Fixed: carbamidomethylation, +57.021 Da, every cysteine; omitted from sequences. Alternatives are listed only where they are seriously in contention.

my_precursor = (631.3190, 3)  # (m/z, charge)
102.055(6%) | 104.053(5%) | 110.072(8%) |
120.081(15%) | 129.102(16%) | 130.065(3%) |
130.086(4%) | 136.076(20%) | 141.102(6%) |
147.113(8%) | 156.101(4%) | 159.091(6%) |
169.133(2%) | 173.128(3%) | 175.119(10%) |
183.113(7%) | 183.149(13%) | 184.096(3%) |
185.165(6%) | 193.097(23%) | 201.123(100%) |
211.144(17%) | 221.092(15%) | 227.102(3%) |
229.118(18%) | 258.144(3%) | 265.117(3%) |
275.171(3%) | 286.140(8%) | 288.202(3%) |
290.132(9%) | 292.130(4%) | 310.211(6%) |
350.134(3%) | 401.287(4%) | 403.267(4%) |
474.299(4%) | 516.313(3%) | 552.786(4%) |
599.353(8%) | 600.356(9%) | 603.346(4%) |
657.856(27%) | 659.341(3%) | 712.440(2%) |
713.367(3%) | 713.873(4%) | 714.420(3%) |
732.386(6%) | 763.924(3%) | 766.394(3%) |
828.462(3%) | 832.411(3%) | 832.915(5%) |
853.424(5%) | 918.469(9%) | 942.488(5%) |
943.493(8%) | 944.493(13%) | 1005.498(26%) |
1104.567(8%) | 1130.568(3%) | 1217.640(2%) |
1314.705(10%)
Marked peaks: 147.113 -> y1 | 275.171 -> y2 | 403.267 -> y3 | 474.299 -> y4 | 603.346 -> y5 | 732.386 -> y6 | 918.469 -> y7 | 1005.498 -> y8 | 1104.567 -> y9 | 552.786 -> y9²⁺ | 1217.640 -> y10 | 1314.705 -> y11 | 657.856 -> y11²⁺ | 832.411 -> y14²⁺ | 229.118 -> b2 | 286.140 -> b3 | 129.102 -> y1-H2O | 130.086 -> y1-NH3 | 713.367 -> y12-H2O²⁺ | 201.123 -> a2 | 258.144 -> a3 | 183.149 -> int(PL-CO) | 193.097 -> int(GY-CO) | 211.144 -> int(PL) | 221.092 -> int(GY) | 227.102 -> int(EP) | 310.211 -> int(PLV) | 350.134 -> int(GYE) | 102.055 -> Imm-E | 136.076 -> Imm-Y | 159.091 -> Imm-W | 713.873 -> y12-H2O²⁺+i
Sequence: DLGYEPLVSWEEAKQK (prob. 99%)
PTMs: none | Molecular formula: C86H130N20O28 | Monoisotopic mass: 1890.9363 Da | Matched intensity: 69% | Bonds covered: 13 of 15 | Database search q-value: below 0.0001

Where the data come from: The material is from Mus musculus. The sample: genotype: wild type; material: kidney; extract: integral membrane fraction (carbonate-extracted); time: adult. Proteolytic enzyme: trypsin.